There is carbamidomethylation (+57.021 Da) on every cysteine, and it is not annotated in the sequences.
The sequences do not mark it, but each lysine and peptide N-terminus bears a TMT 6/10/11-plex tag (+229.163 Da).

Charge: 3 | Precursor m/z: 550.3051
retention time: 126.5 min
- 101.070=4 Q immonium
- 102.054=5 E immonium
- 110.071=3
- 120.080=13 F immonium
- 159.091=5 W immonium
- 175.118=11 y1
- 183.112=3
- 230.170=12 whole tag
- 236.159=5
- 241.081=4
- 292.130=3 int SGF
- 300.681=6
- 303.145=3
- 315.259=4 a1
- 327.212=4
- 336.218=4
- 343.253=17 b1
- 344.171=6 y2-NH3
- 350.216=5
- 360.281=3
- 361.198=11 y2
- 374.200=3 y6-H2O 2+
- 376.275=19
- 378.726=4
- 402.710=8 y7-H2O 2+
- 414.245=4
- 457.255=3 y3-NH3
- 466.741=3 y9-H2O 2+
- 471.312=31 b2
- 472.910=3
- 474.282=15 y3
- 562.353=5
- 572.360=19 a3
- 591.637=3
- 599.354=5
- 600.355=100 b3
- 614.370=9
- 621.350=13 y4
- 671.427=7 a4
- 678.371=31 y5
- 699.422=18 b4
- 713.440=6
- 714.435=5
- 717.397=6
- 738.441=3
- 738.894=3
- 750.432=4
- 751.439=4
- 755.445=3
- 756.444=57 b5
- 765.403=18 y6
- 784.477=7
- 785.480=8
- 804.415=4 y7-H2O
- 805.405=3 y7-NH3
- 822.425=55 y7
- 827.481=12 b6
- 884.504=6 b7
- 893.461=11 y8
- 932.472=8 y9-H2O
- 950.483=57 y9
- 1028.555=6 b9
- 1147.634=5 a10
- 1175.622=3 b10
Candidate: IQEVGAGSGFLWR (confidence 99%)
PTMs: only the fixed ones; Protein: Long-chain-fatty-acid--CoA ligase ACSBG1 (ACSBG1, A0ABI7Z3X1); Position in protein: 454-466; Organism: Felis catus

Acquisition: Derived from Felis catus. Conditions of this sample: material: kidney medulla. The peptides come from proteins digested with trypsin. Instrument | Orbitrap Fusion Lumos.